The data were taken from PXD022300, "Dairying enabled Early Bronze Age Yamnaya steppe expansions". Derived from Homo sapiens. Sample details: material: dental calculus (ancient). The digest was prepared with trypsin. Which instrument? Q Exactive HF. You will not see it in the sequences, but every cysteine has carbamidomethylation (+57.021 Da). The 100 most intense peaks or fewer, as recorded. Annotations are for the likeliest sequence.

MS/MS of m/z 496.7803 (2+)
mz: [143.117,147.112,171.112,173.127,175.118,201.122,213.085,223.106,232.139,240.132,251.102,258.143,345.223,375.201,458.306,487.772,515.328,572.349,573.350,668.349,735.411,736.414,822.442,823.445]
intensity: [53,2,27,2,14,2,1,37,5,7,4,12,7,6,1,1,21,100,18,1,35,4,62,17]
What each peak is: 143.117 a2, 171.112 b2, 175.118 y1, 223.106 internal SY-CO, 240.132 b3-H2O, 251.102 internal SY, 258.143 b3, 487.772 precursor-H2O++, 515.328 y4, 572.349 y5, 573.350 y5 iso1, 735.411 y6, 736.414 y6 iso1, 822.442 y7, 823.445 y7 iso1
Candidates, best first:
1. VASYGVKP[Oxidation]R, probability 0.65
Precursor neutral mass: 991.546 Da